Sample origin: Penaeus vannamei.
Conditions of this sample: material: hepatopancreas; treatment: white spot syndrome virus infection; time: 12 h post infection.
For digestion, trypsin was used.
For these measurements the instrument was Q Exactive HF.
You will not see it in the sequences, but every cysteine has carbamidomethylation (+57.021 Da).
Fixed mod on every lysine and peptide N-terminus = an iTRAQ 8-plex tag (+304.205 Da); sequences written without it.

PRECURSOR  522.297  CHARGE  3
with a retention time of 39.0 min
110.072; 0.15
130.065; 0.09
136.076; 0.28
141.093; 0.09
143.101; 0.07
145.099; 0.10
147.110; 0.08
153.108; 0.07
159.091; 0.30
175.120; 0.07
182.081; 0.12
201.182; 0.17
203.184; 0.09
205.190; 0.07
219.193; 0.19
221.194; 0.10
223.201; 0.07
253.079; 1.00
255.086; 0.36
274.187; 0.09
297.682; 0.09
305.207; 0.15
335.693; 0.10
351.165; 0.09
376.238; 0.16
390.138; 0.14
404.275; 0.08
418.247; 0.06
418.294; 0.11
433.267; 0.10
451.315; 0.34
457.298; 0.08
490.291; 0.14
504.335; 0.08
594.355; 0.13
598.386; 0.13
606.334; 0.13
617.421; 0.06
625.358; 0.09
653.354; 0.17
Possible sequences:
1) QGYWQFK, probability 95%
Modifications: only the fixed ones | Elemental formula: C61[13C]14H109N17[15N]2O17 | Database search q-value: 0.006 | Precursor neutral mass: 1563.869 Da | Order not fixed by the main ion series: W4-Q5
Explained peaks:
110.072; 0.15 (unknown)
130.065; 0.09 (unknown)
136.076; 0.28 (immonium Y)
141.093; 0.09 (unknown)
143.101; 0.07 (unknown)
145.099; 0.10 (unknown)
147.110; 0.08 (unknown)
153.108; 0.07 (unknown)
159.091; 0.30 (immonium W)
175.120; 0.07 (unknown)
182.081; 0.12 (unknown)
201.182; 0.17 (unknown)
203.184; 0.09 (unknown)
205.190; 0.07 (unknown)
219.193; 0.19 (unknown)
221.194; 0.10 (unknown)
223.201; 0.07 (unknown)
253.079; 1.00 (unknown)
255.086; 0.36 (unknown)
274.187; 0.09 (unknown)
297.682; 0.09 (unknown)
305.207; 0.15 (unknown)
335.693; 0.10 (unknown)
351.165; 0.09 (unknown)
376.238; 0.16 (unknown)
390.138; 0.14 (unknown)
404.275; 0.08 (unknown)
418.247; 0.06 (unknown)
418.294; 0.11 (unknown)
433.267; 0.10 (b1)
451.315; 0.34 (y1)
457.298; 0.08 (unknown)
490.291; 0.14 (b2)
504.335; 0.08 (unknown)
594.355; 0.13 (unknown)
598.386; 0.13 (y2)
606.334; 0.13 (unknown)
617.421; 0.06 (unknown)
625.358; 0.09 (a3)
653.354; 0.17 (b3)